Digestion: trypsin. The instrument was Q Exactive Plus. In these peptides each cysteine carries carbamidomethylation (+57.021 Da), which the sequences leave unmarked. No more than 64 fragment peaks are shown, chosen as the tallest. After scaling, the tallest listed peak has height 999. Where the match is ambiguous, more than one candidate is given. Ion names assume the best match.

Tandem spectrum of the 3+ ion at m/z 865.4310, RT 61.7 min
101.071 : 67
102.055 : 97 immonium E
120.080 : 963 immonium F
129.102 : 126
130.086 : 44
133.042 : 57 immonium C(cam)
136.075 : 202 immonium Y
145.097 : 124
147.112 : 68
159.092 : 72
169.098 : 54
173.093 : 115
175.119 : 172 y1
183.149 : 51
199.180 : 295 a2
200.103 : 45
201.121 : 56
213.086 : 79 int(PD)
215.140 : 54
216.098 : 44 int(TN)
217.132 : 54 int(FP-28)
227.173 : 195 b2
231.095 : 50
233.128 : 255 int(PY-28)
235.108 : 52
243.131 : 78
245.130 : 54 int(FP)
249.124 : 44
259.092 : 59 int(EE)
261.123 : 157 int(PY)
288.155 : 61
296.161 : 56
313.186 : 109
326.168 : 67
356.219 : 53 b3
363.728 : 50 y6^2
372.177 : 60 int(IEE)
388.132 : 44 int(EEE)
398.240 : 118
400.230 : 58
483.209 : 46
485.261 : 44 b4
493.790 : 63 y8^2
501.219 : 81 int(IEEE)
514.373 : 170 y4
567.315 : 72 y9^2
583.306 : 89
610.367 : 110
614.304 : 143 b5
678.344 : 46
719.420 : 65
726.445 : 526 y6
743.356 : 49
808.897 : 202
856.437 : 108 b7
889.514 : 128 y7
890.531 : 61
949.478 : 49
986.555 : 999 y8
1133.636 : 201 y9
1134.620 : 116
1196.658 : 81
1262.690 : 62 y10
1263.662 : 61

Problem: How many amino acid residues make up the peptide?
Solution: Length: 21 residues.

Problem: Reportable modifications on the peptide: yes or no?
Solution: No, nothing to report.

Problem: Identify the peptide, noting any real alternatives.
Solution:
#1 LIEEELETNCTEFPYPDLLIR (near certain)